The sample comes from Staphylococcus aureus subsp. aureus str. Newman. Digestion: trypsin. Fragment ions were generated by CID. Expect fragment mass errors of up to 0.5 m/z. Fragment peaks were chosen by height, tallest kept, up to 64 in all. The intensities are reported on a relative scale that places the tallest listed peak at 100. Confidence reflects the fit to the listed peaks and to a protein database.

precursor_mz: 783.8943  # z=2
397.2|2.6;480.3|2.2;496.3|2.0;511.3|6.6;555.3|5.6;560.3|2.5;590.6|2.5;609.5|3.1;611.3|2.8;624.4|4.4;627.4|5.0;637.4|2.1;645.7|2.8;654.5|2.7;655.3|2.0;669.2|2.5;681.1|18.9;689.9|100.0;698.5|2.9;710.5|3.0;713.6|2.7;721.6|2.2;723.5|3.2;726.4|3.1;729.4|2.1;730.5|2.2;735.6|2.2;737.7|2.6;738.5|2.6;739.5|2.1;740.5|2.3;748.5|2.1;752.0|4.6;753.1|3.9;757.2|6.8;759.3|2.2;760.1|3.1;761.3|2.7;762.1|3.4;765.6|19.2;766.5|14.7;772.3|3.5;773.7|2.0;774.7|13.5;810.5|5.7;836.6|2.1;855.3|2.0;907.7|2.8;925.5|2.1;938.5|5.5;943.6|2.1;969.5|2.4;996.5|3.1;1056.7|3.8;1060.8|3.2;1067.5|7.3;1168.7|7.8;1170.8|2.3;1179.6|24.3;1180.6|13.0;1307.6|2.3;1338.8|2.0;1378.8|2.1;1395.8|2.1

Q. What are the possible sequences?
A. STPLTEQWINSYK, probability 99%

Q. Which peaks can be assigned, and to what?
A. 397.2 (y(3)) | 511.3 (y(4)) | 611.3 (b(6)-H2O) | 624.4 (y(5)) | 681.1 (y(11)-H2O++) | 689.9 (y(11)++) | 729.4 (a(7)) | 774.7 (prec-H2O++) | 810.5 (y(6)) | 925.5 (b(8)-H2O) | 938.5 (y(7)) | 943.6 (b(8)) | 1056.7 (b(9)) | 1067.5 (y(8)) | 1168.7 (y(9)) | 1170.8 (b(10)) | 1378.8 (y(11))

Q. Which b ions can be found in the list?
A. b8, b9 and b10.